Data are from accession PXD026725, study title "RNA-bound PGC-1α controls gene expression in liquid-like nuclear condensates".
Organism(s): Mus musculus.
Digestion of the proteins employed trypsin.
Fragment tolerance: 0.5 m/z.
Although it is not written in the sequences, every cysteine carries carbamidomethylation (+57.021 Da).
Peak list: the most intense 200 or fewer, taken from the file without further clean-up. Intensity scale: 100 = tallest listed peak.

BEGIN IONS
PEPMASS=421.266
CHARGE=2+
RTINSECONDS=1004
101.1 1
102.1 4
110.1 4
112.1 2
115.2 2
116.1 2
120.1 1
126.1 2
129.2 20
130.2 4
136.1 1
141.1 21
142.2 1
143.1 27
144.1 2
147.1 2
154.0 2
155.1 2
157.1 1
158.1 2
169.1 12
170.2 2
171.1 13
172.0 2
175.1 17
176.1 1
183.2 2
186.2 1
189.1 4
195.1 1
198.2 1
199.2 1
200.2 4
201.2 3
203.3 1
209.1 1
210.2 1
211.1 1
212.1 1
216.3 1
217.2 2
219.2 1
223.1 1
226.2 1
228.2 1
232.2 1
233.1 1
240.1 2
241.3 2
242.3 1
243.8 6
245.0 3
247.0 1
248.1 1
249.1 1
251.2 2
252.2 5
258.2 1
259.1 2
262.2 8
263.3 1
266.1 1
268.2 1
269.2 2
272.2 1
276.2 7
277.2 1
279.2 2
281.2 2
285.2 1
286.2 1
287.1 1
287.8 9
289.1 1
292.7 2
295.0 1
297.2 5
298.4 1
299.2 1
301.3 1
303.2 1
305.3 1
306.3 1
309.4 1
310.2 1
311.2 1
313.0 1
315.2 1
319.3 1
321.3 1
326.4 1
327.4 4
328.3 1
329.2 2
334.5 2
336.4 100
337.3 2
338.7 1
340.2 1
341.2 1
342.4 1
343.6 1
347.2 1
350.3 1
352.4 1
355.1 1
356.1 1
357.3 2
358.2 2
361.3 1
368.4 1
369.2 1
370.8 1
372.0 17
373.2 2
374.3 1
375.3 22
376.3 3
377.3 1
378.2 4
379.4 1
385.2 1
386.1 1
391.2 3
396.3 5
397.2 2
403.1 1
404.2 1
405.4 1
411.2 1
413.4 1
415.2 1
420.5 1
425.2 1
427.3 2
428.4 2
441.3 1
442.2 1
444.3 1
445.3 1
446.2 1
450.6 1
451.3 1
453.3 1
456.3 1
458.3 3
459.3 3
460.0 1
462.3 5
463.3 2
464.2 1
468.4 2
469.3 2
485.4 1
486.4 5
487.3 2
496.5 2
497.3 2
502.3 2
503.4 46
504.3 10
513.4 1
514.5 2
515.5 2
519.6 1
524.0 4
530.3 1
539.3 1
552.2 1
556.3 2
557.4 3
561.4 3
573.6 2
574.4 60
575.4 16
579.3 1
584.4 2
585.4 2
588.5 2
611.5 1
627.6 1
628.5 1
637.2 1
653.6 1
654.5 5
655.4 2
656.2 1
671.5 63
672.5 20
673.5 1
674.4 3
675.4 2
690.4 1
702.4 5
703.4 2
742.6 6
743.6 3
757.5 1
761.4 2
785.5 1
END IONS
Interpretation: VAPAKVTR, 0.99
Mods: none
Molecular formula: C37H68N12O10
Calculated mass: 840.5181 Da
Matched intensity: 58%
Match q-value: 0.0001
Taxon: Mus musculus
Order not shown by the fragments: none
Peak identities:
| m/z | ion |
|---|---|
| 336.4 | y6++ |
| 671.5 | y6+ |
| 574.4 | y5+ |
| 503.4 | y4+ |
| 143.1 | a2+ |
| 375.3 | y3+ |
| 672.5 | y6+ 13C |
| 372.0 | y7++ |
| 175.1 | y1+ |
| 575.4 | y5+ 13C |
| 171.1 | b2+ |
| 504.3 | y4+ 13C |
| 287.8 | y5++ |
| 276.2 | y2+ |
| 742.6 | y7+ |
| 252.2 | y4++ |
| 486.4 | y4-NH3+ |
| 654.5 | y6-NH3+ |
| 557.4 | y5-NH3+ |
| 376.3 | y3+ 13C |
| 743.6 | y7+ 13C |
| 487.3 | y4-NH3+ 13C |
| 240.1 | a3+ |
| 358.2 | y3-NH3+ |
| 655.4 | y6-NH3+ 13C |